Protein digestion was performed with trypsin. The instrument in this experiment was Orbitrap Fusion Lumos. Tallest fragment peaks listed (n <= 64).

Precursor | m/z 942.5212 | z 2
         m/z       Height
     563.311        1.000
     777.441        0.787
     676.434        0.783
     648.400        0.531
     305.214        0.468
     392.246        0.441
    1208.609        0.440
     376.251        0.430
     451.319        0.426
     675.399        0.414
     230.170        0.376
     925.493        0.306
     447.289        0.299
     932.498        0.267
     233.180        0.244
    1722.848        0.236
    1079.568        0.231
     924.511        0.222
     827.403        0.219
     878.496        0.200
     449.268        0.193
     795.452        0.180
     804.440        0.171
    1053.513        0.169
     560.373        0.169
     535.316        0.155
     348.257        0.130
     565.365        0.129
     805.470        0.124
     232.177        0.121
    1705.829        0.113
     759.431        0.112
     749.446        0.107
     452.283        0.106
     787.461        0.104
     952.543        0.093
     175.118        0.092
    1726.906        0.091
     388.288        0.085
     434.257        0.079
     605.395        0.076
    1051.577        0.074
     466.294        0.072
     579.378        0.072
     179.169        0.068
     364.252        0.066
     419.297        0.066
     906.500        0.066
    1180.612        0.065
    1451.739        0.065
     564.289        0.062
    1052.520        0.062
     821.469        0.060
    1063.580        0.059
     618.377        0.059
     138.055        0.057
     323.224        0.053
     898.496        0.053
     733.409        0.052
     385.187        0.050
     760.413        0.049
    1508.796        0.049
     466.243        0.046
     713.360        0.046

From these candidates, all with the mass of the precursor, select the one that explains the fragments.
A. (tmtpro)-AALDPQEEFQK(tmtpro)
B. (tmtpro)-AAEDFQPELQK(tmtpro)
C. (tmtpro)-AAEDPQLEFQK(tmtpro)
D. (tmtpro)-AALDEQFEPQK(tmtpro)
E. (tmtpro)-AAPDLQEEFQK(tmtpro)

Which one? D, (tmtpro)-AALDEQFEPQK(tmtpro). Matched b and y ions by option: 7 for A, 5 for B, 5 for C, 14 for D and 5 for E.

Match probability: 99%
Explained peaks:
m/z 305.214: tag ion
m/z 348.257: a1
m/z 376.251: b1
m/z 419.297: a2
m/z 447.289: b2
m/z 451.319: y1
m/z 560.373: b3
m/z 579.378: y2
m/z 675.399: b4
m/z 676.434: y3
m/z 787.461: y4-H2O
m/z 804.440: b5
m/z 805.470: y4
m/z 932.498: b6
m/z 952.543: y5
m/z 1051.577: a7
m/z 1063.580: y6-NH3
m/z 1079.568: b7
m/z 1180.612: a8
m/z 1208.609: b8
m/z 1508.796: y10